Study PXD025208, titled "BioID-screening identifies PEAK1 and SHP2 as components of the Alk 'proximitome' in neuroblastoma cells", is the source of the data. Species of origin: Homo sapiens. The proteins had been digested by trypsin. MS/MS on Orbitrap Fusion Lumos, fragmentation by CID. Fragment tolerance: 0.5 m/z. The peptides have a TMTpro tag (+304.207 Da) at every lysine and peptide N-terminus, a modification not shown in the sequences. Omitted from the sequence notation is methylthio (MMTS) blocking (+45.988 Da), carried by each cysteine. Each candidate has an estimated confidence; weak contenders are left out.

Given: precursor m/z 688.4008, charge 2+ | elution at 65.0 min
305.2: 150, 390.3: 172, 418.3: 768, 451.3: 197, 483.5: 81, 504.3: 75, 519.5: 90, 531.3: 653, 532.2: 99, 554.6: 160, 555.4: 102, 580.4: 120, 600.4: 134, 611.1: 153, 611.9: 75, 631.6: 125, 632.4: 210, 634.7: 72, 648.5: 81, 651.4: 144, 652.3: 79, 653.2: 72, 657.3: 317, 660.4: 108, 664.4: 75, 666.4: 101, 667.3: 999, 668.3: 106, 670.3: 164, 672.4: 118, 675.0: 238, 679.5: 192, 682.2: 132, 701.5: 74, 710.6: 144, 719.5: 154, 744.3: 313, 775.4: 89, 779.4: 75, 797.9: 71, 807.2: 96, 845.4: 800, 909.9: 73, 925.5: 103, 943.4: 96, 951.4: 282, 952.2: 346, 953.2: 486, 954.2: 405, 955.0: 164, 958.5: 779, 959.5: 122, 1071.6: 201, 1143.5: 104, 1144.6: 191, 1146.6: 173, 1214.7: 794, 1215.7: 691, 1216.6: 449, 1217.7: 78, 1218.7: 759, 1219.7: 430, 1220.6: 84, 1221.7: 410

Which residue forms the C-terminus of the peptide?
Lysine, symbol K.

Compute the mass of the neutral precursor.
Take the m/z, subtract 1.00728, multiply what remains by 2, and you get 1374.787 Da.

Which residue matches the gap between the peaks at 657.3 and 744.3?
The residue matching the gap of 87.0 is serine (S), residue mass 87.0.

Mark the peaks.
451.3 (y1 +K), 600.4 (y2 +C), 657.3 (y3 +G), 744.3 (y4 +S), 845.4 (y5 +T), 958.5 (y6 +I), 418.3 (b1 +L), 531.3 (b2 +I), 632.4 (b3 +T), 719.5 (b4 +S), 925.5 (b6 +GC), 701.5 (b4-H2O), 390.3 (a1), 679.5 (parent-H2O++), 532.2 (b2 isotope), 959.5 (y6 isotope)

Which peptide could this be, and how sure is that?
LITSGCK
Conf.: 99%

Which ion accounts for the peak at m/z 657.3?
That peak, m/z 657.3, is y3: the last 3 residues (GCK), charge 1+.